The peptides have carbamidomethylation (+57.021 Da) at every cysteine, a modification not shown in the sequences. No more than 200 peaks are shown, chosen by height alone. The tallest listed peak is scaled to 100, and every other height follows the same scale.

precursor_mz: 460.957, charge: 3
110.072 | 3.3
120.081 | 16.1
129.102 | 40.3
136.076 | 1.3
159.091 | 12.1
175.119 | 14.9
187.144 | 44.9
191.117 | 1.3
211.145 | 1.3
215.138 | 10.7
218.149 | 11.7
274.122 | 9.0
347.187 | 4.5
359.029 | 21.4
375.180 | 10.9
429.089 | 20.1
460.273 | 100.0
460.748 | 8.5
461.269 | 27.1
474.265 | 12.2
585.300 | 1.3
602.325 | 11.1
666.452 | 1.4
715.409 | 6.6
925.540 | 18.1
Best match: TLLKPILQALDR (confidence 99%)
Matched intensity: 30%; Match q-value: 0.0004; Protein: Response regulator/TPR domain protein (PP_0768, Q88PT0); Protein positions: 132-143; Taxon: Pseudomonas putida; Observed mass: 1379.849 Da; Order not fixed by the main ion series: T1-L2, L3-K4, P5-I6, A9-D11
Ions assigned:
175.119  y1 +R
474.265  y4 +ALD
602.325  y5 +Q
715.409  y6 +L
925.540  y8 +PI
215.138  b2 +TL
666.452  b6
585.300  y5-NH3
187.144  a2
211.145  PI internal

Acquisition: Sample: Pseudomonas putida KT2440. Experimental condition: strain: PaW85 (KT2440 isogenic); material: whole cells; genotype: truA deletion; medium: M9 glucose + casamino acids; time: mid-log phase. enzyme=trypsin. Mass spectrometer used: LTQ Orbitrap XL.